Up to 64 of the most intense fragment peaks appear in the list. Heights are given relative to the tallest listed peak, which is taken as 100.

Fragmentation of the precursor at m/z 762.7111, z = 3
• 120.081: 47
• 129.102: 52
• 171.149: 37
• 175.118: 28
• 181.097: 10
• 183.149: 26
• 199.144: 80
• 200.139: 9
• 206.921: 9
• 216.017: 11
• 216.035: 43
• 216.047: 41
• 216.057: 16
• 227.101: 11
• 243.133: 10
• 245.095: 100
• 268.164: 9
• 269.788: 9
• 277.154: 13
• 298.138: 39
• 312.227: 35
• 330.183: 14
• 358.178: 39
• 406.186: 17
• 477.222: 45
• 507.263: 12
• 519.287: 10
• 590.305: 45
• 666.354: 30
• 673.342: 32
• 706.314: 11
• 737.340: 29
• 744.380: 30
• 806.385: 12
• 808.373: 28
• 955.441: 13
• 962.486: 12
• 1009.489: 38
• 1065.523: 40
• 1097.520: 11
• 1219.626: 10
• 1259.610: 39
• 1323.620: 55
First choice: VVIYMPM[Oxidation]IPEAAFAM[Oxidation]LAC[Carbamidomethyl]AR, probability 0.50; or VVIYM[Oxidation]PMIPEAAFAM[Oxidation]LAC[Carbamidomethyl]AR, probability 0.45
Positional isomers that this scan does not fully resolve.
Protein: Acetyl-coenzyme A synthetase (acsA, B9L9V3)
Position in protein: 132-151
Precursor neutral mass: 2285.111 Da
Ion assignments (best match): 199.144 [b2]; 1323.620 [y12]; 120.081 [imm(F)]; 590.305 [y5]; 477.222 [y4]; 298.138 [int PEA]; 358.178 [int PM[Oxidation]I]; 1259.610 [y12-CH4SO]; 171.149 [a2]; 312.227 [b3]; 673.342 [y6-CH4SO]; 744.380 [y7-CH4SO]; 737.340 [y6]; 808.373 [y7]; 175.118 [y1]; 406.186 [y3]; 955.441 [y8]; 962.486 [y9-CH4SO]; 507.263 [int VIYM]; 1097.520 [y10]

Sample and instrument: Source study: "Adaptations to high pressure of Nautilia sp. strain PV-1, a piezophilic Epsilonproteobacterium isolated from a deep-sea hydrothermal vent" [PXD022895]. The sample was prepared from Nautilia sp. PV-1. Conditions of this sample: strain: PV-1; material: cells; genome: NZ_CP026530. Digest: trypsin. Spectra from Q Exactive HF.